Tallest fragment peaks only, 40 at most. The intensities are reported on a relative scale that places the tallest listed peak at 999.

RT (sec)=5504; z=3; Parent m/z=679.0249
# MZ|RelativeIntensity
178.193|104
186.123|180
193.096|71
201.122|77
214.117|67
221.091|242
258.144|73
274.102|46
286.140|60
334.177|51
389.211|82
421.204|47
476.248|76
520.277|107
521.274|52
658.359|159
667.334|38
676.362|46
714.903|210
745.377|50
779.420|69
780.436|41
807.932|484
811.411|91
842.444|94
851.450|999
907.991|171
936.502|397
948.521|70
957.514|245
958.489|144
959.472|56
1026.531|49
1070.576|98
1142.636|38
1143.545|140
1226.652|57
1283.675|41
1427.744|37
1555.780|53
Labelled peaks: {"193.096": "a2", "201.122": "int. IS", "221.091": "b2", "258.144": "y2-17", "274.102": "int. SGE", "334.177": "b3", "389.211": "y4", "421.204": "b4", "476.248": "y5", "658.359": "y13(2+)", "676.362": "y7", "714.903": "y14(2+)", "779.420": "y15(2+)", "807.932": "y16(2+)", "842.444": "y17-18(2+)", "851.450": "y17(2+)", "907.991": "y18(2+)", "936.502": "y19(2+)", "1226.652": "y12-18"}
Top candidate: YGISGELAMRPLASLSGGQK (prob. 99%)
PTMs: none; Backbone bonds with an ion: 10 of 19; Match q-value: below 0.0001; Source protein: ATP-binding cassette sub-family F member 3 (ABCF3, Q9NUQ8); Location: 597-616; Protein's organism: Homo sapiens; Observed mass: 2034.053 Da

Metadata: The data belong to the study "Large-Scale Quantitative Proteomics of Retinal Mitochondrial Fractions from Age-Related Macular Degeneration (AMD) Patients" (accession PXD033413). Taxonomy: Homo sapiens. The sample: material: retinal pigment epithelium, organelle-enriched fraction; clinical group: early AMD (Minnesota Grading System stage 2). The protease used was trypsin. The instrument used was Orbitrap Fusion Lumos.